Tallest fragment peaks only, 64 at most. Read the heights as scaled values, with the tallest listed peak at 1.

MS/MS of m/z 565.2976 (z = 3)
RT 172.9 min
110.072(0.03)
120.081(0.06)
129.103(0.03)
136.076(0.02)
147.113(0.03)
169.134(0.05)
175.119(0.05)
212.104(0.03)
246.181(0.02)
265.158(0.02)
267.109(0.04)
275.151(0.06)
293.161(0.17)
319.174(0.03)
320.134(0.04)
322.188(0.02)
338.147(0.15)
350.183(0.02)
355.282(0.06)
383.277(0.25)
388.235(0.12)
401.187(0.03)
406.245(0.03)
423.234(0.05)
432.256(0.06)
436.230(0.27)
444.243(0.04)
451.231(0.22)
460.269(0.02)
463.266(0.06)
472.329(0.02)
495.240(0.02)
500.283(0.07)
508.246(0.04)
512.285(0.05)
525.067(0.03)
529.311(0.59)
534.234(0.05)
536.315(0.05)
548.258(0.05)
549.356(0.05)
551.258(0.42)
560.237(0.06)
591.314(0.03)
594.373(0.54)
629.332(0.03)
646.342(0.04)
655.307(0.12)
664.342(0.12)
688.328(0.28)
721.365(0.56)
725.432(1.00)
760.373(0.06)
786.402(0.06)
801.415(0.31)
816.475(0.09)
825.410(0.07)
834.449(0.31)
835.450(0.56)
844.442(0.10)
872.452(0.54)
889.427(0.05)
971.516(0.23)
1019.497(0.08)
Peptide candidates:
  RLIPNPNSFFM(+15.99)DVK, probability 90%
Modifications: oxidation on M11; Formula: C77H120N20O21S; Theoretical neutral mass: 1692.8658 Da; Precursor error: +3.1 ppm; Bond coverage: 6 of 13; Measured neutral mass: 1692.871 Da
Labelled peaks: 120.08 imm. F, 129.10 y1-H2O, 147.11 y1, 246.18 y2, 355.28 a3, 383.28 b3, 444.24 y4-CH4SO, 508.25 y4, 591.31 y5-CH4SO, 594.37 b5, 655.31 y5, 825.41 y7-CH4SO
Probable co-eluting peptide: KPADFEIAVPVPLSGR, charge 3, m/z 565.99; its peaks: 175.12 y1, 319.17 y3, 432.26 y4, 529.31 y5, 688.33 b6, 725.43 y7, 801.42 b7, 872.45 b8, 971.52 b9

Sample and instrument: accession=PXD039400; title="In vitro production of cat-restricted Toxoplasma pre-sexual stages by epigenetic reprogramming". The study covers Homo sapiens and Toxoplasma gondii RH. The sample: strain: RH AP2XII-1 mAID / AP2XI-2 mAID; material: infected human foreskin fibroblast cells; genotype: AP2XII-1 and AP2XI-2 conditional double knockdown (auxin-inducible degron); treatment: indole-3-acetic acid (AP2 depletion); time: 48 h; medium: DMEM with 10% fetal bovine serum. The protein sample was treated with trypsin for digestion. The spectra were recorded on Q Exactive HF.